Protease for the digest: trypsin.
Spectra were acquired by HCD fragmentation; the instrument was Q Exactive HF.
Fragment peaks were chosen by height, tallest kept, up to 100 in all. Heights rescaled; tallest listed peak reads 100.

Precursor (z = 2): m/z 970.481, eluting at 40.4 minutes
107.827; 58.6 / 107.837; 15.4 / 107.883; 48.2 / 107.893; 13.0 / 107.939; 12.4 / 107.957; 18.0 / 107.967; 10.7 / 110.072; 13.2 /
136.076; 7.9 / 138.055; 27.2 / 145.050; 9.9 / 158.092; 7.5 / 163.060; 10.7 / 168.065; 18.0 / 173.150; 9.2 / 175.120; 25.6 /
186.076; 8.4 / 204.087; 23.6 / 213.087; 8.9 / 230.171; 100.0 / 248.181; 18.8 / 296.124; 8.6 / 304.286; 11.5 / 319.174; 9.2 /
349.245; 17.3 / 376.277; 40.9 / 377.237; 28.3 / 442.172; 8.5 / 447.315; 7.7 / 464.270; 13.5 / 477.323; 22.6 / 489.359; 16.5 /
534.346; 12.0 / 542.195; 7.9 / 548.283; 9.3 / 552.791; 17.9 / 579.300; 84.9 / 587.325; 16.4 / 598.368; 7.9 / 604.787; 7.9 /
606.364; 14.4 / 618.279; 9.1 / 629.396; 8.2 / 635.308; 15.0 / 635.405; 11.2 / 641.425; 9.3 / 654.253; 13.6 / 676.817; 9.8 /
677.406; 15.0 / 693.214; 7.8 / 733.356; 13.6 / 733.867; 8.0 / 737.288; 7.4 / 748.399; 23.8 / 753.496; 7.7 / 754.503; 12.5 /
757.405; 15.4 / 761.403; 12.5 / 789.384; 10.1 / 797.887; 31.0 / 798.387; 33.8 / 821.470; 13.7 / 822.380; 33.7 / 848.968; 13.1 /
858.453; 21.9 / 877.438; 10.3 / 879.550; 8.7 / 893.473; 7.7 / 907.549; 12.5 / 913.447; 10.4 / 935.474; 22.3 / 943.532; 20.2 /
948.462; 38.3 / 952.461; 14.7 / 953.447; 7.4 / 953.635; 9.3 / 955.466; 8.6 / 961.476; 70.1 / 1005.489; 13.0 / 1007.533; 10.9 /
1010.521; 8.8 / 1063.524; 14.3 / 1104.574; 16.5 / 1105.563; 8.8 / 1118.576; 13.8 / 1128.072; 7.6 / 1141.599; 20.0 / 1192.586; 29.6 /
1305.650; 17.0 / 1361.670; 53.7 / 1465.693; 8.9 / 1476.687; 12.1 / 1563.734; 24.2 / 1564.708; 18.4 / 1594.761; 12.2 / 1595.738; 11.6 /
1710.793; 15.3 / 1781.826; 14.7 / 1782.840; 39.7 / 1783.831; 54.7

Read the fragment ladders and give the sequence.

Neutral mass 1938.947 Da (precursor m/z 970.481, 2+).

y ladder from the C-terminus, baseline water + proton = 19.018:
y1 175.120: +156.102 = R
y3 319.174: +144.054 = a gap that may be G + S (this step gives no order)
y5 548.283: +229.109 = a gap that may be Q + T (this step gives no order)
y6 635.308: +87.025 = S
y7 748.399: +113.091 = L/I
y8 877.438: +129.039 = E
y9 1005.489: +128.051 = Q
y10 1118.576: +113.087 = L/I
y12 1361.670: +243.094 = a gap that may be D + Q, or E + N, or G + W (this step gives no order)
y13 1476.687: +115.017 = D
y14 1563.734: +87.047 = S
From the end of the y ladder to the whole peptide (MH+): 376.22 = F with the terminal +229.16

The b series is read from the N-terminus and starts from a proton (1.007):
b1 377.237: +376.230 = F with the terminal +229.16
b2 464.270: +87.033 = S
b3 579.300: +115.030 = D
b5 822.380: +243.080 = a gap that may be D + Q, or E + N (this step gives no order)
b6 935.474: +113.094 = L/I
b7 1063.524: +128.050 = Q
b8 1192.586: +129.062 = E

These steps get as far as (+229.16)-FSD[243.080]LQELS[229.109][144.054]R, leaving the gaps open. L stands for leucine or isoleucine, which have the same mass.

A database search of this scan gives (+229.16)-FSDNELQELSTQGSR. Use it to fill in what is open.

The gap of 243.080 is NE, calculated 243.086.
The gap of 229.109 is TQ, calculated 229.106.
The gap of 144.054 is GS, calculated 144.053.
The whole peptide comes to 1938.949 Da, against 1938.947 measured.

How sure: near certain, 99%
What each peak is: 158.092 y1-NH3+, 175.120 y1+, 230.171 cleaved tag, 319.174 y3+, 349.245 a1+, 377.237 b1+, 464.270 b2+, 548.283 y5+, 579.300 b3+, 618.279 y6-NH3+, 635.308 y6+, 748.399 y7+, 822.380 b5+, 877.438 y8+, 935.474 b6+, 961.476 parent-H2O++, 1005.489 y9+, 1063.524 b7+, 1118.576 y10+, 1192.586 b8+, 1305.650 b9+, 1361.670 y12+, 1476.687 y13+, 1563.734 y14+